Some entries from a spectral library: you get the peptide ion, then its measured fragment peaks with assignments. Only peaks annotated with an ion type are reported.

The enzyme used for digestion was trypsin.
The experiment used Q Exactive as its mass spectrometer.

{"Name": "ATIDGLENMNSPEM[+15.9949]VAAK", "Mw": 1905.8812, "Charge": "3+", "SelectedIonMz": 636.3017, "mz": [102.055, 104.053, 129.102, 130.086, 143.117, 145.097, 147.112, 155.081, 171.112, 173.092, 187.143, 202.082, 215.139, 218.150, 229.118, 244.093, 268.166, 374.138, 381.197, 388.255, 401.203, 415.183, 440.211, 473.206, 535.291, 553.295, 664.333, 697.388, 761.386, 784.419, 814.392, 848.416, 898.468, 944.450, 945.440, 962.456], "intensity": [13, 54, 45, 24, 23, 88, 51, 14, 28, 100, 46, 15, 19, 30, 14, 12, 13, 16, 35, 30, 21, 21, 21, 13, 17, 24, 15, 18, 53, 15, 13, 35, 18, 20, 37, 41], "annotation": ["E immonium", "M immonium", "y1-H2O", "y1-NH3", "internal-GL-CO", "y3²⁺", "y1", "b2-H2O", "internal-GL", "b2", "internal-TI-CO", "internal-NS", "internal-TI", "y2", "internal-ID", "internal-EN", "b3-H2O", "internal-PEM[+15.9949]", "y7²⁺", "y4", "b4", "internal-DGLE", "b5-H2O", "internal-PEM[+15.9949]V", "y5", "b6-H2O", "y6", "y7-CH4SO", "y7", "y8-CH4SO", "b8", "y8", "y9-CH4SO", "y9-H2O", "b9", "y9"]}
Conf.: 99%

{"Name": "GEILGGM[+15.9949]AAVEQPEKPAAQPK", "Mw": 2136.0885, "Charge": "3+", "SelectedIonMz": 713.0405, "mz": [129.102, 143.118, 147.113, 159.076, 171.112, 187.071, 199.180, 226.155, 227.176, 228.135, 244.166, 300.156, 333.124, 355.196, 357.176, 413.238, 483.270, 538.791, 594.324, 611.352, 611.824, 732.401, 830.940, 834.424, 862.936, 919.469, 965.537, 1076.574, 1093.602, 1222.639, 1321.706], "intensity": [18, 11, 8, 30, 14, 100, 27, 9, 8, 14, 38, 31, 7, 13, 13, 10, 8, 9, 8, 48, 7, 7, 15, 12, 41, 16, 88, 17, 11, 33, 13], "annotation": ["y1-H2O", "internal-LG-CO", "y1", "a2", "internal-LG", "b2", "internal-IL-CO", "y2-H2O", "internal-IL", "internal-LGG", "y2", "b3", "internal-GGM[+15.9949]A", "y3-NH3", "internal-VEQ", "b4", "y9²⁺", "y10-NH3²⁺", "y6-NH3", "y6", "y11²⁺", "y14²⁺", "y17-CH4SO²⁺", "y16²⁺", "y17²⁺", "y18²⁺", "y9", "y10-NH3", "y10", "y11", "y12"]}
Conf.: 99%